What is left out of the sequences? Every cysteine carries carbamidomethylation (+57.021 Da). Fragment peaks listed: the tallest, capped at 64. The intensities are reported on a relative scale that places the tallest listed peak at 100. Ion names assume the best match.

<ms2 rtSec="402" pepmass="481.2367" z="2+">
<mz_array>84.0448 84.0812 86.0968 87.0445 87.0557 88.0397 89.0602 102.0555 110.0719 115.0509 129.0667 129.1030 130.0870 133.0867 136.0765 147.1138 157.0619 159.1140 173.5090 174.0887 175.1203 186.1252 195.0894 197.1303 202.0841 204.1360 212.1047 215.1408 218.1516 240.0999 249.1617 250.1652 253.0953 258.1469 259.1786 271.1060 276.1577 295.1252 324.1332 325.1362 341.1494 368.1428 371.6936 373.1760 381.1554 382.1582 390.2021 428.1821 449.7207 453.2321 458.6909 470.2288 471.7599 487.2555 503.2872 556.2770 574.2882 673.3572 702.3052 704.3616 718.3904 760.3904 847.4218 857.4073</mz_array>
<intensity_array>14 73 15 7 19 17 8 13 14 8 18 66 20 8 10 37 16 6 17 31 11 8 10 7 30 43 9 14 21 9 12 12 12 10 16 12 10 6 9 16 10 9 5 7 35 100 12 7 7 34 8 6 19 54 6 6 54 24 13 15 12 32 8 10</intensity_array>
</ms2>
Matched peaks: 147.1138 -> y1 +K, 276.1577 -> y2 +E, 390.2021 -> y3 +N, 487.2555 -> y4 +P, 574.2882 -> y5 +S, 673.3572 -> y6 +V, 760.3904 -> y7 +S, 847.4218 -> y8 +S, 202.0841 -> b2 +NS, 129.1030 -> y1-H2O, 130.0870 -> y1-NH3, 258.1469 -> y2-H2O, 373.1760 -> y3-NH3, 470.2288 -> y4-NH3, 556.2770 -> y5-H2O, 371.6936 -> y7-H2O++, 271.1060 -> b3-H2O, 87.0557 -> a1, 174.0887 -> a2, 341.1494 -> int PNE, 428.1821 -> int SPNE, 84.0448 -> imm. E-H2O, 84.0812 -> imm. K-NH3, 102.0555 -> imm. E
Shortlist:
  NSSVSPNEK | 99%
Calculated monoisotopic mass: 960.4512 Da | Error: +7.9 ppm | Backbone bonds with an ion: 8 of 8 | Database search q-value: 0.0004 | From protein: Eukaryotic translation initiation factor 3 subunit B (PRT1, P06103) | Protein positions: 274-282 | Taxon: Saccharomyces cerevisiae | Observed mass: 960.459 Da

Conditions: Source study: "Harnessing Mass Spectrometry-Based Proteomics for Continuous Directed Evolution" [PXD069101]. The sample material stems from Saccharomyces cerevisiae. Conditions of this sample: method: nano C18 LC, Orbitrap Fusion DDA, label-free. Peptides were generated by digestion with trypsin. The technique used to fragment the peptides was HCD.